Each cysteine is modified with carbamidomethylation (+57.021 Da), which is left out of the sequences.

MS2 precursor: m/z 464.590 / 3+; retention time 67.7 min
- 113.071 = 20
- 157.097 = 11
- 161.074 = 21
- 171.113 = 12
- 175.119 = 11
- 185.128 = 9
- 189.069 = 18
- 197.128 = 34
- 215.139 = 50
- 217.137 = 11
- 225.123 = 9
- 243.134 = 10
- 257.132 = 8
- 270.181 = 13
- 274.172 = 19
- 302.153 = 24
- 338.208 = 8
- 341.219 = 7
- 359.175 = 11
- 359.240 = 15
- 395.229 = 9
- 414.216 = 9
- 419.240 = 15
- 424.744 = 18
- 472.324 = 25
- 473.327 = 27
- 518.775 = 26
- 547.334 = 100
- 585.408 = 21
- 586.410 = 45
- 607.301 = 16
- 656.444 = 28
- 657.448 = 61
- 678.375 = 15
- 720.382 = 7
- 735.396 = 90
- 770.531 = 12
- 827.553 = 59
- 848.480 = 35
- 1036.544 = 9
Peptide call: ELLGMLGMPFRK, 0.99
PTMs: none
Calculated mass: 1390.7465 Da
Backbone bonds with an ion: 6 of 11
Observed mass: 1390.748 Da
Peak assignments:
internal-GM-CO 161.074
internal-LG 171.113
internal-GM 189.069
a2 215.139
b2-H2O 225.123
b2 243.134
y4++ 274.172
internal-LGM 302.153
b3-H2O 338.208
internal-GMLG 359.175
b4-H2O 395.229
y7++ 424.744
y9++ 518.775
y4 547.334
y5 678.375
y6 735.396
y7 848.480
y9 1036.544
Apparently also in the isolation window: VGLAILAIR (2+), giving b2 157.097, y1 175.119, b3 270.181, b4 341.219, y3 359.240, y4 472.324, y5 585.408, y6 656.444

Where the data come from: Peptides were generated by digestion with trypsin. Instrument = Orbitrap Exploris 480; fragmentation = HCD.